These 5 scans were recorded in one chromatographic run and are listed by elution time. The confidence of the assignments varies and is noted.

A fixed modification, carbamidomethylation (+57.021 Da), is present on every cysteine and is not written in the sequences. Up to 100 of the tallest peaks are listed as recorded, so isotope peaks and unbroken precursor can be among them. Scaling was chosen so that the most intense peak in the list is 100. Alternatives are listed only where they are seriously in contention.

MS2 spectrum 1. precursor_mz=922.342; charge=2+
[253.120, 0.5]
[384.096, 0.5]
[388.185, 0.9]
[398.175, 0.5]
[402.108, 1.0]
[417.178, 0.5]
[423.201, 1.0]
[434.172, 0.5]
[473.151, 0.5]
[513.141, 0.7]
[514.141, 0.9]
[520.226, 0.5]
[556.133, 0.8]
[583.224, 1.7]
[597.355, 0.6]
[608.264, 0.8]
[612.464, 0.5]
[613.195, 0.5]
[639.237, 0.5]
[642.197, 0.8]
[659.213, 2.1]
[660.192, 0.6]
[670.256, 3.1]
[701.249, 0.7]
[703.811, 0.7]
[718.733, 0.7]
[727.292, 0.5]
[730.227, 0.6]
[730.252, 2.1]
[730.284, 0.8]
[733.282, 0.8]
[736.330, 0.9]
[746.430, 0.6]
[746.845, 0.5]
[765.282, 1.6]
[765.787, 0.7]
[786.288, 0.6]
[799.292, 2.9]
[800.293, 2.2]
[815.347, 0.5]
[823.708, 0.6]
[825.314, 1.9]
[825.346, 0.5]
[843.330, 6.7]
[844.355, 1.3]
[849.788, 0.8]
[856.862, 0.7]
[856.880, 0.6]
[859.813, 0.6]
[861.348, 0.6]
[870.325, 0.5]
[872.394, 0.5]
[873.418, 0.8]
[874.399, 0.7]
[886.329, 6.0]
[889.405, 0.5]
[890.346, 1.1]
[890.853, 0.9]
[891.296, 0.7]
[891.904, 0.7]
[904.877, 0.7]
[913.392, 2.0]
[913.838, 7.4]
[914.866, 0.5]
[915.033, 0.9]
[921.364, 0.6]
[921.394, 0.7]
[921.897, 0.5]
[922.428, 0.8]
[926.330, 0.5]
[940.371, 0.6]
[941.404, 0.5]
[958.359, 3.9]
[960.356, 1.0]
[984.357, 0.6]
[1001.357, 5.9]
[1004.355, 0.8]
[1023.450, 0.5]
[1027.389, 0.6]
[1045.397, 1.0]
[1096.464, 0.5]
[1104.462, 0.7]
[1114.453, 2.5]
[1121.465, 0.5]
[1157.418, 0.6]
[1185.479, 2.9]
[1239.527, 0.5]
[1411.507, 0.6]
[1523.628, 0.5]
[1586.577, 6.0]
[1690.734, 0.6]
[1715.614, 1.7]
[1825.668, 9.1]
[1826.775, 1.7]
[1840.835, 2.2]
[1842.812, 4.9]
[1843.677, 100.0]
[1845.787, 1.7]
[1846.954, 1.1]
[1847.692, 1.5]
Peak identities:
internal GTY(ph)-H2O	384.096
internal GTY(ph)	402.108
y4	583.224
b6	659.213
y5	670.256
b7	730.252
y12-CH4SO^2+	733.282
y12^2+	765.282
y12^2+ isotope	765.787
y6	799.292
y6 isotope	800.293
b8-H2O	825.314
b8	843.330
y7	886.329
parent-CH4SO^2+	890.346
parent-CH4SO^2+ isotope	890.853
parent-NH3^2+	913.838
b9	958.359
y8	1001.357
b10-H2O	1027.389
b10	1045.397
y9	1114.453
y10	1185.479
y13	1586.577
y14	1715.614
parent	1843.677
Best candidate: AGEGTY(ph)ALDSESCM(ox)EK, probability 98%
Mods: phosphorylation on Y6 and oxidation on M14
Molecular formula: C70H111N18O34PS2
Taxon: Homo sapiens
Measured neutral mass: 1842.669 Da
Order not shown by the fragments: A1-G2, T5-Y6, C13-K16

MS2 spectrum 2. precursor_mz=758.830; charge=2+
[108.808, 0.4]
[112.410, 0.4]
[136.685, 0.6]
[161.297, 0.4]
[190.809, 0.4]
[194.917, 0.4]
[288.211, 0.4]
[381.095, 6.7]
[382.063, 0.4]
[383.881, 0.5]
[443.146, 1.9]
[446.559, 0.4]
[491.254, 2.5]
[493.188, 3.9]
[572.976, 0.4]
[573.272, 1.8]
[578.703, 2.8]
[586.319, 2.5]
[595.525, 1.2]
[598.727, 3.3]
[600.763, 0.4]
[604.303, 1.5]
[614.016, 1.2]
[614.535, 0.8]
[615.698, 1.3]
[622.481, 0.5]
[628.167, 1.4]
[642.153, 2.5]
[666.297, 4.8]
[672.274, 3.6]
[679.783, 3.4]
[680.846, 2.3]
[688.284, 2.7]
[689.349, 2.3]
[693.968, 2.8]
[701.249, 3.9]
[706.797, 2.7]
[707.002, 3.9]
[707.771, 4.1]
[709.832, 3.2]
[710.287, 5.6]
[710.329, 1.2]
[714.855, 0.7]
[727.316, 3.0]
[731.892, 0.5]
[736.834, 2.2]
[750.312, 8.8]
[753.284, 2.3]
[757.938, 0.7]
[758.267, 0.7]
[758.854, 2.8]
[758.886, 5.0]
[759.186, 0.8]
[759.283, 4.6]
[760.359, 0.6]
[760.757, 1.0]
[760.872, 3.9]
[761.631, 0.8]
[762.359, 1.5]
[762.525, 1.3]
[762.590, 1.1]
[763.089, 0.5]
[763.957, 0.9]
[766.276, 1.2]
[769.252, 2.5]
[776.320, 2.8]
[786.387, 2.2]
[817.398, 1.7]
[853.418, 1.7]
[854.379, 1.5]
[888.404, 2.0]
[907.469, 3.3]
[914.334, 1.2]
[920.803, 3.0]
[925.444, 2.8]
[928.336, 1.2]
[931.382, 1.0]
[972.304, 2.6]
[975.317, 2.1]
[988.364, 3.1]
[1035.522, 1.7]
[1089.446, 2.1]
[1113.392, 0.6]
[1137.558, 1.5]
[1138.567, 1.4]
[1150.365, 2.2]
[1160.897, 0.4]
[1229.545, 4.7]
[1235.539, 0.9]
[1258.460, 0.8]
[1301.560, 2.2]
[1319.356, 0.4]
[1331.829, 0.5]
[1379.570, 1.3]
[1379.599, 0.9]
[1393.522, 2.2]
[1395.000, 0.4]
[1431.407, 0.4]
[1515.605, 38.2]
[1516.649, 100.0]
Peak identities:
b2	381.095
y5	586.319
parent-H3PO4^2+	709.832
parent-H3PO4^2+ isotope	710.329
parent-NH3^2+	750.312
y8	817.398
y10	1035.522
y12	1379.570
parent	1516.649
Best candidate: HY(ph)TFASGSPDNIK, probability 90%
Mods: phosphorylation on Y2
Molecular formula: C64H94N17O24P
Taxon: Homo sapiens
Measured neutral mass: 1515.645 Da
Order not shown by the fragments: F4-A5, S6-S8, P9-K13

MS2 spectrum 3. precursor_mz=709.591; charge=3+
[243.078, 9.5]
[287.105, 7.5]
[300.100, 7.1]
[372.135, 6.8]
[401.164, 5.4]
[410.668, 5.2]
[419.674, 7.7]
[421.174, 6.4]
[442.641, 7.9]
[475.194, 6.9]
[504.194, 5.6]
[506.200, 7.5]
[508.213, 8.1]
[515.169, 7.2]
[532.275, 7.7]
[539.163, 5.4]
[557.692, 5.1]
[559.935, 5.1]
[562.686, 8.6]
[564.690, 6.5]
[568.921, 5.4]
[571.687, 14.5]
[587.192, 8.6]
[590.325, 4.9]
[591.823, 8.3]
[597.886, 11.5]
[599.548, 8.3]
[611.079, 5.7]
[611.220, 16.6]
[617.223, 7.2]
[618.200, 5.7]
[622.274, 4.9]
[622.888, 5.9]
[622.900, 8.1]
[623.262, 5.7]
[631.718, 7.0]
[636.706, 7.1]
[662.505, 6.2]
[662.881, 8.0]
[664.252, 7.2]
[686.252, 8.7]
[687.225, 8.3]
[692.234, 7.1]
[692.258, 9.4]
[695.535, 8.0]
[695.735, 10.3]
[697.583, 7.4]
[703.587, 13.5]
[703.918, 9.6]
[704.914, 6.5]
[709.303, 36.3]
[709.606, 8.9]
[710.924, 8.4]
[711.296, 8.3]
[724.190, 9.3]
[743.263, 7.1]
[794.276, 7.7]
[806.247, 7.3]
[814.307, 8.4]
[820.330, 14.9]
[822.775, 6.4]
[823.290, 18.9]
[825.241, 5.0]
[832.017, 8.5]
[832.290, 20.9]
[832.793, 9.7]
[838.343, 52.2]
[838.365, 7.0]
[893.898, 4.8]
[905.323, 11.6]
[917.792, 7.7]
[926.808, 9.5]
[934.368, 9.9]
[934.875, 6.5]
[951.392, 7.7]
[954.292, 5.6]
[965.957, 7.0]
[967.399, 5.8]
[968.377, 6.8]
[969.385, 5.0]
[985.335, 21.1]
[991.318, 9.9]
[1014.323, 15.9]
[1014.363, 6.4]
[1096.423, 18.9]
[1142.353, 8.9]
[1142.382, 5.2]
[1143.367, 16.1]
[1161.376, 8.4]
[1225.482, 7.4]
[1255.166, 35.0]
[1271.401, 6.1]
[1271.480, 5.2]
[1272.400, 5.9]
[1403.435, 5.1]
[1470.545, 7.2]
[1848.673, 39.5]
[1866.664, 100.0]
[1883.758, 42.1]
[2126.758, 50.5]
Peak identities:
b2-H2O	243.078
b3-H2O	300.100
y6-H2O^2+	410.668
y6^2+	419.674
b7-H2O^2+	442.641
y7-H2O^2+	475.194
b5-H2O	504.194
b9-H2O^2+	571.687
y4	622.274
y14^3+	622.900
y5-NH3	692.258
parent-H2O^3+	703.587
parent-H2O^3+ isotope	703.918
y11-H2O^2+	794.276
y6-H2O	820.330
y12-H2O^2+	822.775
y12-NH3^2+	823.290
y6	838.343
y13^2+	905.323
y7	967.399
y8	1096.423
b9-H2O	1142.353
y9	1225.482
b10-H2O	1271.401
b10-H2O isotope	1272.400
y14-H2O	1848.673
y14	1866.664
parent	2126.758
Best candidate: EMGFGHY(ph)EEEESCWEK, probability 90%
Mods: phosphorylation on Y7
Molecular formula: C88H120N21O35PS2
Taxon: Homo sapiens
Measured neutral mass: 2125.751 Da
Order not shown by the fragments: E1-M2, F4-Y7, E11-S12, C13-K16

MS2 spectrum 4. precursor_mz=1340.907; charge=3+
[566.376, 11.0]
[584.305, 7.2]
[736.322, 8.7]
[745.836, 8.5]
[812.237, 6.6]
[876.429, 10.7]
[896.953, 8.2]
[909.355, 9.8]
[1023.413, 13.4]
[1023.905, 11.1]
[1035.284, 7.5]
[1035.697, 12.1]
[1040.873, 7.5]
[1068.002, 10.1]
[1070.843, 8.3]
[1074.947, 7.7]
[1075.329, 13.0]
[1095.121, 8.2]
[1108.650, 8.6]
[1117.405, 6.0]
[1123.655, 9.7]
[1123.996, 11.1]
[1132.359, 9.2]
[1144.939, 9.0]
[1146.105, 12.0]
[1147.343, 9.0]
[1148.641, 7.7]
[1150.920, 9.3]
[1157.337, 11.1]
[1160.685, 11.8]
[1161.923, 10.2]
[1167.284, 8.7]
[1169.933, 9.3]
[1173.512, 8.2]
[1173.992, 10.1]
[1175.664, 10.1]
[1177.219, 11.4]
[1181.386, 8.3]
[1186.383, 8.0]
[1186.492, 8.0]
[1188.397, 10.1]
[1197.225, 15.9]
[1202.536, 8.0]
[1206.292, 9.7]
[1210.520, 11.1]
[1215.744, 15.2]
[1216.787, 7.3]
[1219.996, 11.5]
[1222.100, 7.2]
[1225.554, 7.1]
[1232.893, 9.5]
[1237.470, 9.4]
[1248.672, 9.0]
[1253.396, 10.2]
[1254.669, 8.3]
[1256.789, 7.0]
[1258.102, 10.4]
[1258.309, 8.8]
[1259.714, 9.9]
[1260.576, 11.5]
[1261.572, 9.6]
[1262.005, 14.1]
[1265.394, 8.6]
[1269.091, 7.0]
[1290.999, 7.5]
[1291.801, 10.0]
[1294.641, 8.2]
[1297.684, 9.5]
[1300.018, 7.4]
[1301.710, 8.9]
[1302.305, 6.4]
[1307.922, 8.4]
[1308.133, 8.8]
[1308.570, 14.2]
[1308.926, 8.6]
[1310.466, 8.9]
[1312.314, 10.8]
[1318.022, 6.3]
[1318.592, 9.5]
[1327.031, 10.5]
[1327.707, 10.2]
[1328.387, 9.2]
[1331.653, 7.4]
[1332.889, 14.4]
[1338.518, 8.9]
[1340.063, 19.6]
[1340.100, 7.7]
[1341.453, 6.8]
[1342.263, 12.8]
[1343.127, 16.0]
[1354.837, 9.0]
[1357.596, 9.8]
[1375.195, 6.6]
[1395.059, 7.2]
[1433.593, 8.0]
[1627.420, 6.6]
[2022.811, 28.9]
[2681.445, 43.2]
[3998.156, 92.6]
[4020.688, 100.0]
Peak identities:
b6	584.305
y8	876.429
y21^2+	1262.005
y24^2+	1433.593
parent	4020.688
Best candidate: VQGEAVSNIQENTQT(ph)PTVQEES(ph)EEEEVDETGVEVK, probability 30%; else VQGEAVSNIQENTQT(ph)PT(ph)VQEESEEEEVDETGVEVK, probability 10%; else VQGEAVSNIQENTQTPT(ph)VQEES(ph)EEEEVDETGVEVK, probability 5%
The site of the modification is ambiguous.
Measured neutral mass: 4019.699 Da

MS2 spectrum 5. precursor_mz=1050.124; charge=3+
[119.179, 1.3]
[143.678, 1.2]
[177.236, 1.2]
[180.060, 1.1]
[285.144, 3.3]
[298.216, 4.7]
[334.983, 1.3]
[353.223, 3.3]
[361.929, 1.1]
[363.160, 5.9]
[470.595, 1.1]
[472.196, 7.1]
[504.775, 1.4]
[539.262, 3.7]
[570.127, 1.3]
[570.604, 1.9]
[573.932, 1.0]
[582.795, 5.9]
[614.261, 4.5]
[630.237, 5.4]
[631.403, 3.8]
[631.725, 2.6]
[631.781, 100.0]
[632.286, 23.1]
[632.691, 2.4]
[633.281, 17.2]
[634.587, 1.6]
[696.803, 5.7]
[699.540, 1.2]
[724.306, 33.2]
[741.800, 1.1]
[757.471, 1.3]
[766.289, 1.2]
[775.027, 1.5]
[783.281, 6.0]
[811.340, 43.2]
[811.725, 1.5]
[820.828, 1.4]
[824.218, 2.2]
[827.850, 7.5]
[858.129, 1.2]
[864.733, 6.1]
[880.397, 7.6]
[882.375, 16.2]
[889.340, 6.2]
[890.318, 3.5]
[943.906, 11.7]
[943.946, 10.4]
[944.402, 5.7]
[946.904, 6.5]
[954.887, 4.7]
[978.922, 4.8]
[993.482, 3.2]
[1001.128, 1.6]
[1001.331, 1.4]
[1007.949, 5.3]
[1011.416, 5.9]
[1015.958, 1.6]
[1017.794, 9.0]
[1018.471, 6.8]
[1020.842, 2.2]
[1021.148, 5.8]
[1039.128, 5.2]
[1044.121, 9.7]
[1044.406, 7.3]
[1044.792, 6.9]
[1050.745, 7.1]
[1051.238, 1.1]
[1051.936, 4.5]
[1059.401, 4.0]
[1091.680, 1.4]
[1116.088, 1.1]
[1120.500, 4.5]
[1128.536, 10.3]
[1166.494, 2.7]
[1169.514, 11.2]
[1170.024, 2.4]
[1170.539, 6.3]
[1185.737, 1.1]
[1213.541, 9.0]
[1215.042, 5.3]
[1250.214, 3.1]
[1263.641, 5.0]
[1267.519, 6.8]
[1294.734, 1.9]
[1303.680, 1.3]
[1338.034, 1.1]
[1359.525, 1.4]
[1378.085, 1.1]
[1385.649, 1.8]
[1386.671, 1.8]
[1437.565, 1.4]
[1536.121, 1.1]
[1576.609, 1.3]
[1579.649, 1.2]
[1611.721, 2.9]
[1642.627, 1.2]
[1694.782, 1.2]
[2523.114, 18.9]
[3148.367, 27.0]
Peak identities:
b3	298.216
internal PPWAS	539.262
y11-H3PO4^2+	582.795
y11^2+	631.781
y11^2+ isotope	632.286
y6	724.306
y7	811.340
y8	882.375
parent-H2O^3+	1044.121
b11	1128.536
b13	1385.649
b15-H2O	1611.721
parent	3148.367
Best candidate: LALDGETLGEEEQEDEQPPWASPS(ph)PTSR, probability 45%; else LALDGETLGEEEQEDEQPPWASPSPTS(ph)R, probability 30%; else LALDGETLGEEEQEDEQPPWASPSPT(ph)SR, probability 15%
The site of the modification is ambiguous.
Taxon: Homo sapiens
Measured neutral mass: 3147.350 Da

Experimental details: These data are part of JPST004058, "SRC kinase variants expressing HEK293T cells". Taxonomy: Homo sapiens. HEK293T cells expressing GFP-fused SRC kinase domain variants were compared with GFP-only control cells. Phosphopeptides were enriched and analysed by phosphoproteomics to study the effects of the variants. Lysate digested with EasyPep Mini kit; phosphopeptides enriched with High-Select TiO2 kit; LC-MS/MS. Proteins were subjected to digestion with trypsin.